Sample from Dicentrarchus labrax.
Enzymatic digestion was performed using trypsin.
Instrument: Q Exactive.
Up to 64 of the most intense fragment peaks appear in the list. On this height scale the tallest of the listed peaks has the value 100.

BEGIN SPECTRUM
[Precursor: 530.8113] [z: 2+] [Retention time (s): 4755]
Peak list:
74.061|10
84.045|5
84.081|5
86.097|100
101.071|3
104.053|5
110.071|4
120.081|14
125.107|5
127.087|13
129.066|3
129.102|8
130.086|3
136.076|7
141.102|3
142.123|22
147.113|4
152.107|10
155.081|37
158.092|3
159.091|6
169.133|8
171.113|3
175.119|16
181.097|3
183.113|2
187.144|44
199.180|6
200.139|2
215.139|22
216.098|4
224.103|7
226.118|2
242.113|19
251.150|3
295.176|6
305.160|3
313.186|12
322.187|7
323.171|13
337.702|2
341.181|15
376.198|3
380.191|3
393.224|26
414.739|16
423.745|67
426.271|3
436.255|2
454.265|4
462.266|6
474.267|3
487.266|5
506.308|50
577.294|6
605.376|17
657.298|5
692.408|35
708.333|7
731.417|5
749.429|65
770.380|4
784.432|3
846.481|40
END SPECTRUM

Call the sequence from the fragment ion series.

Precursor: m/z 530.8113; charge: 2+; neutral mass: 1059.608 Da.

In the y series, reading runs from the C-terminus and begins at water plus a proton (19.018):
y1 175.119: +156.101 = R
y2 322.187: +147.068 = F
y3 393.224: +71.037 = A
y4 506.308: +113.084 = L/I
y5 605.376: +99.068 = V
y6 692.408: +87.032 = S
y7 749.429: +57.021 = G
y8 846.481: +97.052 = P
How far from the last y ion to MH+? 214.13 = a gap (could be L/I + T, in either order)

Reading, N- to C-terminus: (214.13 Da)PGSVLAFR (unresolved stretches are given as masses). L is written for L/I.

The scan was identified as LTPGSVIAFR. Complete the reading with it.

214.13 = LT (calculated 214.132)
The peptide's calculated mass is 1059.608 Da.

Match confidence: 99%
Ion assignments:
T immonium	74.061
L/I immonium	86.097
F immonium	120.081
internal-PG-CO	127.087
internal-PG	155.081
y1-NH3	158.092
y1	175.119
a2	187.144
b2	215.139
internal-PGS-H2O	224.103
internal-PGS	242.113
y2-NH3	305.160
y2	322.187
y6-H2O++	337.702
internal-PGSV	341.181
y3-NH3	376.198
y3	393.224
y8-H2O++	414.739
y8++	423.745
internal-PGSVI	454.265
y9++	474.267
y4	506.308
y5	605.376
y6	692.408
y7-H2O	731.417
y7	749.429
y8	846.481